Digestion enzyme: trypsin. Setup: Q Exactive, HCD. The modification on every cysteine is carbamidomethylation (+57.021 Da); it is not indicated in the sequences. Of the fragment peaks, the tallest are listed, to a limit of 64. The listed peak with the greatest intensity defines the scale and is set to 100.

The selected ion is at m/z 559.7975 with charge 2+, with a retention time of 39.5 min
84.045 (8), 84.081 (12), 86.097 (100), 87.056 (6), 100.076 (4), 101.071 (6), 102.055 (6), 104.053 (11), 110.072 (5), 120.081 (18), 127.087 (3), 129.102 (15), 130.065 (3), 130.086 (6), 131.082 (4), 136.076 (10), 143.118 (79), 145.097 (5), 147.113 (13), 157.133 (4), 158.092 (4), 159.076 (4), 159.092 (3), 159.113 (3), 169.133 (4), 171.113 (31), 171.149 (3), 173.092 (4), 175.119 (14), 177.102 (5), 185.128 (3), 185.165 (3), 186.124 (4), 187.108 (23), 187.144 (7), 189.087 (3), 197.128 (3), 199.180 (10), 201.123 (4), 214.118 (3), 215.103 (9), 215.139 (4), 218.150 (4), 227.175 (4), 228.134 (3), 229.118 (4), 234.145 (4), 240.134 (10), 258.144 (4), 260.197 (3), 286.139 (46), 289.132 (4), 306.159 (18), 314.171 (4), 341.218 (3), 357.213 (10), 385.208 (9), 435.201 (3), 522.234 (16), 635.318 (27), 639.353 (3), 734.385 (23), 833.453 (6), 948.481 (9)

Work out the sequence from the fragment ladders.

The precursor appears at m/z 559.7975 with charge 2+; its neutral mass is 1117.580 Da.

Start at 19.018 (water plus a proton) and follow the y series from the C-terminus:
y1 175.119: +156.101 = R
y2 306.159: +131.040 = M
y3 435.201: +129.042 = E
y4 522.234: +87.033 = S
y5 635.318: +113.084 = L/I
y6 734.385: +99.067 = V
y7 833.453: +99.068 = V
y8 948.481: +115.028 = D
Delta mass, final y ion to intact peptide (MH+): 170.11 = tentatively A + V, or G + L/I, order unknown

b series read N-terminus first; origin at a proton (1.007):
b2 171.113: +170.106 = tentatively A + V, or G + L/I, order unknown
b3 286.139: +115.026 = D
b4 385.208: +99.069 = V

What the steps support is [170.106]DVVLSEMR; they leave the rest open. L is written for L/I.

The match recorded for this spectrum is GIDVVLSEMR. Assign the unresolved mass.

GI weighs 170.106, for the gap of 170.106.
The peptide's calculated mass is 1117.580 Da.

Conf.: very strong
Fragment assignments: 84.05 -> imm(E-18), 86.10 -> imm(L/I), 102.06 -> imm(E), 104.05 -> imm(M), 143.12 -> a2, 158.09 -> y1-17, 171.11 -> b2, 175.12 -> y1, 187.11 -> internal DV-28, 201.12 -> internal LS, 215.10 -> internal DV, 229.12 -> internal ID, 258.14 -> a3, 286.14 -> b3, 289.13 -> y2-17, 306.16 -> y2, 314.17 -> internal DVV, 357.21 -> a4, 385.21 -> b4, 435.20 -> y3, 522.23 -> y4, 635.32 -> y5, 734.39 -> y6, 833.45 -> y7, 948.48 -> y8